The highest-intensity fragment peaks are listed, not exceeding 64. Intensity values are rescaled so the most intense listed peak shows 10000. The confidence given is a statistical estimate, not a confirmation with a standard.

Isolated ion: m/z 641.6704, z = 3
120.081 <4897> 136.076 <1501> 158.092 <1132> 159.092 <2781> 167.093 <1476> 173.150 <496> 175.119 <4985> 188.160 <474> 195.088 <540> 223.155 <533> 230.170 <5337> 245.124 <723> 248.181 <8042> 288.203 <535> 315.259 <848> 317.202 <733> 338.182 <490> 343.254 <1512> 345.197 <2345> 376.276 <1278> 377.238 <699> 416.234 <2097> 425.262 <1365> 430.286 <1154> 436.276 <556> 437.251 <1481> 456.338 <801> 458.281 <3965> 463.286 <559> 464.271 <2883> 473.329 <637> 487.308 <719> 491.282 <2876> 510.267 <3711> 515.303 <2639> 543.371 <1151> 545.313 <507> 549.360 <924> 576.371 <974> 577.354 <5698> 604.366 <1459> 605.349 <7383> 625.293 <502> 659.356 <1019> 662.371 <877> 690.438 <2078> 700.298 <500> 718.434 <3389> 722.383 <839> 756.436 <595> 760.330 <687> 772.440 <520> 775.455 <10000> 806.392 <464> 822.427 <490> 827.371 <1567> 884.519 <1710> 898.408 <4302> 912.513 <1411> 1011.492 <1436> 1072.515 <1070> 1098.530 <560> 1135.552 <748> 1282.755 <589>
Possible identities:
1) [+229.1629]-DLFIGHIAAM[+15.9949]DTFAR, probability 99%
Modified residues: a TMT 6/10/11-plex tag on the N-terminus and oxidation on M10
Elemental formula: C84[13C]4H136N21[15N]O24S
Precursor mass error: -1.5 ppm
Intensity explained: 55%
Cleavages seen: 9 of 14
Observed mass: 1921.989 Da
Order not shown by the fragments: A9-A14
Fragment annotation: {"imm(F)": 120.081, "y1-NH3": 158.092, "int(GH-CO)": 167.093, "y1": 175.119, "int(GH)": 195.088, "tag ion": 230.170, "a1": 317.202, "b1": 345.197, "a2": 430.286, "b2": 458.281, "a3": 577.354, "b3": 605.349, "a4": 690.438, "b4": 718.434, "b5": 775.455, "y7": 827.371, "a6": 884.519, "y8": 898.408, "b6": 912.513, "y9": 1011.492}

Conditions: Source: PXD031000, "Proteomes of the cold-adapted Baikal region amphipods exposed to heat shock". The study compares the proteome response to acute heat shock in three amphipod species, two cold-adapted endemics and one widespread Holarctic species. Animals acclimated at 6 °C were exposed to 24.6 °C or kept at 6 °C for 24 h, with additional pre-exposure controls and a pooled reference, multiplexed by TMT 10-plex labelling. Experimental condition: organism: Eulimnogammarus verrucosus; material: whole body; mixed conditions: heat shock (24.6 °C, 24 h), control 6 °C before and after exposition, pooled reference. enzyme=trypsin. Acquired on Q Exactive. Charge deconvolution was applied to those fragments whose charge was readable.